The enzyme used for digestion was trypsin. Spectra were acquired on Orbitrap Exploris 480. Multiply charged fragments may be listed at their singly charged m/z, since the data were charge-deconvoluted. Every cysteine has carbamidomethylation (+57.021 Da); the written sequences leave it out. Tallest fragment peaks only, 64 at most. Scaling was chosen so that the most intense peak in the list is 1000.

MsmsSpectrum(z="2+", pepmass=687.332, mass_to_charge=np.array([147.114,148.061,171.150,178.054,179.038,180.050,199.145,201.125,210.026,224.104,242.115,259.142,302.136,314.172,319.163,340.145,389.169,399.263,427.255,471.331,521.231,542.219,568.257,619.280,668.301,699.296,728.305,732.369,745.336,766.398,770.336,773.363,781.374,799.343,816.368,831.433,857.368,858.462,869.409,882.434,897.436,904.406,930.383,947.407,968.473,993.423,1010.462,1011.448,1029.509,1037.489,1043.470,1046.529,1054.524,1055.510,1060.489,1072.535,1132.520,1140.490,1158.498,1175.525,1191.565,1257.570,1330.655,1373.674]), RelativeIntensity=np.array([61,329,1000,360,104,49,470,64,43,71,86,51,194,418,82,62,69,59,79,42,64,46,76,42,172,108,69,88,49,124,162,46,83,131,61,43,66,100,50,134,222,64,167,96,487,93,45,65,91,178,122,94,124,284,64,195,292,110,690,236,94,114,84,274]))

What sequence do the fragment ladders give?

The uncharged mass of the precursor at m/z 687.332 (2+) is 1372.649 Da.

The y series is read from the C-terminus and starts from water plus a proton (19.018):
y1 148.061: +129.043 = E
y2 319.163: +171.102 = K(+43.01)
y? 745.336: +426.173 = a gap of unknown composition
y? 816.368: +71.032 = A
y? 947.407: +131.039 = M
y? 1060.489: +113.082 = L/I
y? 1175.525: +115.036 = D
Remainder from the last y ion to MH+: 198.13 = perhaps V + V

From a start of one proton (1.007), the b ions read from the N-terminal end:
b2 199.145: +198.138 = perhaps V + V
b3 314.172: +115.027 = D
b4 427.255: +113.083 = L/I
b? 766.398: +339.143 = a gap of unknown composition
b? 897.436: +131.038 = M
b? 968.473: +71.037 = A
b? 1055.510: +87.037 = S
Remaining mass between the last b ion and MH+ - H2O: 300.14 = a gap consistent with H + Y, or N + W

Between the cleavages of b 766.398 and y 745.336, by the precursor mass: 137.07 = H

Sequence with mass gaps: <198.138>DLMAHMASK[+43.0058]E. Mass does not tell L from I, so L stands for either.

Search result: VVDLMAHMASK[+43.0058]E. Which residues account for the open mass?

198.138: VV, 198.137 by calculation
The peptide's calculated mass is 1372.648 Da.

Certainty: 0.90
Assignments:
- y1, 148.061
- a2, 171.150
- b2, 199.145
- SK[+43.0058] internal, 259.142
- y2-NH3, 302.136
- b3, 314.172
- y2, 319.163
- MAH internal, 340.145
- y3-NH3, 389.169
- a4, 399.263
- b4, 427.255
- y6-NH3, 728.305
- y6, 745.336
- b7, 766.398
- y7-NH3, 799.343
- y7, 816.368
- b8, 897.436
- y8-NH3, 930.383
- y8, 947.407
- b9, 968.473
- b10-H2O, 1037.489
- y9-NH3, 1043.470
- b10, 1055.510
- y9, 1060.489
- y10-NH3, 1158.498
- y10, 1175.525
- y11-NH3, 1257.570